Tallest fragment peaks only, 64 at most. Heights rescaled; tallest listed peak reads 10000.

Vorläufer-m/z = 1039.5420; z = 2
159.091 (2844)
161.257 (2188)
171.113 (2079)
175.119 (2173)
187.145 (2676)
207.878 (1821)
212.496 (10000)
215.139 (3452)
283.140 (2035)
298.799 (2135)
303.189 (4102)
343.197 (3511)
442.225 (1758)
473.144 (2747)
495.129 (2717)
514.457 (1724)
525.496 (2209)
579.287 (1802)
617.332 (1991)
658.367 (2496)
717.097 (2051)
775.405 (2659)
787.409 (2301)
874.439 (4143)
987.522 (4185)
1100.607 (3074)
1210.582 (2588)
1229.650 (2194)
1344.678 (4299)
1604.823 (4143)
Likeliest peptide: TIQMFLDEIISELAQGNR (99%)
Chemical formula: C90H148N24O30S
Calculated mass: 2077.0514 Da
Bonds covered: 11 of 17
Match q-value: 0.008
Precursor neutral mass: 2077.069 Da
Order not shown by the fragments: T1-I2, M4-L6, L13-A14, Q15-N17
Annotation: 1344.678: y12; 987.522: y9; 874.439: y8; 1604.823: b14; 343.197: b3; 215.139: b2; 1100.607: y10; 187.145: a2; 658.367: y6; 787.409: y7; 1229.650: y11; 175.119: y1

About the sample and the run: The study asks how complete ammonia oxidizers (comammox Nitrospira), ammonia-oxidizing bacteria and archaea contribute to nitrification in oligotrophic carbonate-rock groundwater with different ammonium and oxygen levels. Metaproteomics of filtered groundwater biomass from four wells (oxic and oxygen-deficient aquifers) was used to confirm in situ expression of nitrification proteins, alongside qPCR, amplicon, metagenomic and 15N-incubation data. Sample conditions: material: groundwater filter biomass (0.2 µm); setting: karstic carbonate rock aquifer groundwater; extract: phenol-chloroform protein extract, in-gel tryptic digest. The peptides result from digestion with trypsin. Spectra were recorded on Q Exactive HF using HCD fragmentation.